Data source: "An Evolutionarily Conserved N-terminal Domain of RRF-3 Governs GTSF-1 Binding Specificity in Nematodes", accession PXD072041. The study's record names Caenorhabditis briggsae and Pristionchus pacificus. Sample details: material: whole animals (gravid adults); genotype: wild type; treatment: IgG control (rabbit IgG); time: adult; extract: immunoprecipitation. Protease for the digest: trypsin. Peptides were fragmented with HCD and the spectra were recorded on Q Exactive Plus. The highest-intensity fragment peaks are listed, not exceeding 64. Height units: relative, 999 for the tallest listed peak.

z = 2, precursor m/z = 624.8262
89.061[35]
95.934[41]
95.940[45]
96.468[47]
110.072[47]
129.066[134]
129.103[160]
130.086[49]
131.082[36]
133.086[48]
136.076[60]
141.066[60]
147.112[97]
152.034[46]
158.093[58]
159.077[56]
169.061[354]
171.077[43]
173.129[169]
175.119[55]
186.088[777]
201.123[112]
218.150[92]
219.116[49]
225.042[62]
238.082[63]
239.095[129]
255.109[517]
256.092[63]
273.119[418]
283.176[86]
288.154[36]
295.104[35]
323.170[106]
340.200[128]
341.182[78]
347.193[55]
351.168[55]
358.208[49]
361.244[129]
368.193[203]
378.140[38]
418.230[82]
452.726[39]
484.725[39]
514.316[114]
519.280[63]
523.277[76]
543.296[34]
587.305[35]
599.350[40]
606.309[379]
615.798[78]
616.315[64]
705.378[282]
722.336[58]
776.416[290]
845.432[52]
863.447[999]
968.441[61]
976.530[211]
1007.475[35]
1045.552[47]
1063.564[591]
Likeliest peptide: GQSISAVSTAEAK, 0.99
Modified residues: none
Calculated monoisotopic mass: 1247.6357 Da
Error: +1.7 ppm
Protein: Zbp-1 (WBGene00275882, A0A2A6BAX8)
Residues: 270-282
Stretches of unproven order: G1-Q2
Peak assignments:
89.061[35] n/a
95.934[41] n/a
95.940[45] n/a
96.468[47] n/a
110.072[47] n/a
129.066[134] n/a
129.103[160] y1-H2O
130.086[49] y1-NH3
131.082[36] internal SA-CO
133.086[48] n/a
136.076[60] n/a
141.066[60] internal SA-H2O
147.112[97] y1
152.034[46] n/a
158.093[58] a2
159.077[56] internal SA
169.061[354] b2-NH3
171.077[43] n/a
173.129[169] n/a
175.119[55] n/a
186.088[777] b2
201.123[112] y2-NH3
218.150[92] y2
219.116[49] n/a
225.042[62] n/a
238.082[63] n/a
239.095[129] n/a
255.109[517] b3-H2O
256.092[63] b3-NH3
273.119[418] b3
283.176[86] n/a
288.154[36] internal SIS
295.104[35] n/a
323.170[106] n/a
340.200[128] n/a
341.182[78] n/a
347.193[55] y3
351.168[55] n/a
358.208[49] n/a
361.244[129] n/a
368.193[203] b4-H2O
378.140[38] n/a
418.230[82] y4
452.726[39] n/a
484.725[39] n/a
514.316[114] n/a
519.280[63] y5
523.277[76] y11-H2O^2+
543.296[34] n/a
587.305[35] y12-H2O^2+
599.350[40] n/a
606.309[379] y6
615.798[78] n/a
616.315[64] parent-NH3^2+
705.378[282] y7
722.336[58] n/a
776.416[290] y8
845.432[52] y9-H2O
863.447[999] y9
968.441[61] n/a
976.530[211] y10
1007.475[35] n/a
1045.552[47] y11-H2O
1063.564[591] y11